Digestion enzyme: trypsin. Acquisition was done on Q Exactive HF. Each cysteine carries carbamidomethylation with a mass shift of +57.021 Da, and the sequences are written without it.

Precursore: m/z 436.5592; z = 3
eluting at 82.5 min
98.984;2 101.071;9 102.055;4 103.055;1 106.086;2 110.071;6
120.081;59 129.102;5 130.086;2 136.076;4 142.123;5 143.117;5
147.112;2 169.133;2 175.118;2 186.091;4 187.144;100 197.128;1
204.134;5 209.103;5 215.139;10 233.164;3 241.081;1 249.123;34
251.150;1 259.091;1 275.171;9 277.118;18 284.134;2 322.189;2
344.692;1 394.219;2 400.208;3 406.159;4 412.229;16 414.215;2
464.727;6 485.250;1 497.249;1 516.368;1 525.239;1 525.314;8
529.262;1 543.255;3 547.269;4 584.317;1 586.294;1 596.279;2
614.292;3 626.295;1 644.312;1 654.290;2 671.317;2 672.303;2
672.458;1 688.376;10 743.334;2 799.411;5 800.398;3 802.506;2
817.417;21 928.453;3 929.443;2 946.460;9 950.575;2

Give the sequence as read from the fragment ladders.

Neutral mass 1306.656 Da (precursor m/z 436.5592, 3+).

The y series goes from the C-terminus, and its starting value is water plus a proton (19.018):
y1 147.112: +128.094 = K
y2 204.134: +57.022 = G
y3 275.171: +71.037 = A
y4 412.229: +137.058 = H
y5 525.314: +113.085 = L/I
y6 688.376: +163.062 = Y
y7 817.417: +129.041 = E
y8 946.460: +129.043 = E
MH+ - last y ion: 361.20 = an unread stretch

Result: (361.20 Da)EEYLHAGK, incomplete where a mass is shown. L stands for leucine or isoleucine, which have the same mass.

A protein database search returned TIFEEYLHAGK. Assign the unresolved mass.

361.20: TIF, 361.200 by calculation
Calculated mass 1306.656 Da; observed 1306.656 Da.

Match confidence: 0.99
Fragment ions: Imm-E 102.055, Imm-H 110.071, Imm-F 120.081, y1-H2O 129.102, y1-NH3 130.086, Imm-Y 136.076, y1 147.112, a2 187.144, b2-H2O 197.128, y2 204.134, internal HA 209.103, b2 215.139, internal EE-H2O 241.081, internal FE-CO 249.123, internal LH 251.150, internal EE 259.091, y3 275.171, internal FE 277.118, internal LHA 322.189, y6^2+ 344.692, y4-H2O 394.219, y7-H2O^2+ 400.208, internal FEE 406.159, y4 412.229, internal YLH 414.215, y8-H2O^2+ 464.727, internal YLHA 485.250, y5 525.314, internal EYLH 543.255, y9^2+ 547.269, y6 688.376, y7-H2O 799.411, y7-NH3 800.398, y7 817.417, y8-H2O 928.453, y8-NH3 929.443, y8 946.460